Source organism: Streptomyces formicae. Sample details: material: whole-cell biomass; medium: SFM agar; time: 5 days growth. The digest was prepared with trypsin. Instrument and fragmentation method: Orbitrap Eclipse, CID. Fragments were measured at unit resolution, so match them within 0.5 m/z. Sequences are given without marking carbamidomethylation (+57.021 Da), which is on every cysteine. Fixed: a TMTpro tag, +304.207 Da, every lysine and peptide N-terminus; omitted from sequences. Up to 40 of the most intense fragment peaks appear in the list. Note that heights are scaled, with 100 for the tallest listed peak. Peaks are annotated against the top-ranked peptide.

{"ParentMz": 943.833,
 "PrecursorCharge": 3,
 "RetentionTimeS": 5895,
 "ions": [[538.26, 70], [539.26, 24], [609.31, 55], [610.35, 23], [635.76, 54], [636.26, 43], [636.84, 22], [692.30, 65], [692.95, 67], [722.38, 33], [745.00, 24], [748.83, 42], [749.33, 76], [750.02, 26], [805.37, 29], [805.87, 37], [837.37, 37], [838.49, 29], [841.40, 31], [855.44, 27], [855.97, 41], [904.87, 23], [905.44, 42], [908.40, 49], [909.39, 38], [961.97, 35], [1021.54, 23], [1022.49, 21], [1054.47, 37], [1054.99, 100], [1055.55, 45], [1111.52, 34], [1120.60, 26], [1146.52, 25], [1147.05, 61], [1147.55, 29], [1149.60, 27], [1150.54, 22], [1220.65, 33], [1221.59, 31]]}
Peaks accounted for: 1054.99 (b17++), 749.33 (b11++), 538.26 (y4), 692.30 (b10++), 1147.05 (b19++), 609.31 (y5), 635.76 (b9++), 908.40 (y8), 905.44 (b14++), 837.37 (y7), 805.87 (b12++), 961.97 (b15++), 1111.52 (b18++), 1220.65 (y11), 722.38 (y6), 1221.59 (y11 isotope), 841.40 (b13++), 1149.60 (y10), 539.26 (y4 isotope), 610.35 (y5 isotope), 1021.54 (y9), 1150.54 (y10 isotope)
Proposed sequence: HGDDQANLDLLLAQLADIAPEHR (99%)
Molecular formula: C116[13C]7H198N34[15N]2O40; Theoretical neutral mass: 2828.4742 Da; Explained intensity: 62%; Backbone bonds with an ion: 11 of 22; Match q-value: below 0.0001; Species: Streptomyces formicae; Precursor neutral mass: 2828.477 Da; Residues whose order the peaks leave open: H1-D9, P20-R23